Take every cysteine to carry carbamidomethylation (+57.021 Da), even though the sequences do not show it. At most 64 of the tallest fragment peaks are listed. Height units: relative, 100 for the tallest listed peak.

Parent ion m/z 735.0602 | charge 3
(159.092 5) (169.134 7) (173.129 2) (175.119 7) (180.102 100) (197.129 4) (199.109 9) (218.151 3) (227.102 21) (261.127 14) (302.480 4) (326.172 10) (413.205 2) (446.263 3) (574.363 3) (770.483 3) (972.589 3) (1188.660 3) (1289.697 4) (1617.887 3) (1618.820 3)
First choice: IM(+15.99)PEVSLQTSEWVLKDLAK
Certainty: strong, 90%
Modified residues: oxidation on M2
Theoretical neutral mass: 2202.1606 Da
Precursor mass error: -0.8 ppm
Bonds covered: 8 of 18
Ions assigned:
261.13: b2
159.09: W immonium
1289.70: y11
197.13: b2-CH4SO
1188.66: y10
218.15: y2
1617.89: y14
574.36: y5
972.59: y8
446.26: y4

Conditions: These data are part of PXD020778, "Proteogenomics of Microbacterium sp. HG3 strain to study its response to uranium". The biological source of the sample is Microbacterium sp. The sample: strain: HG3. Cleaved with trypsin. MS instrument: Q Exactive HF.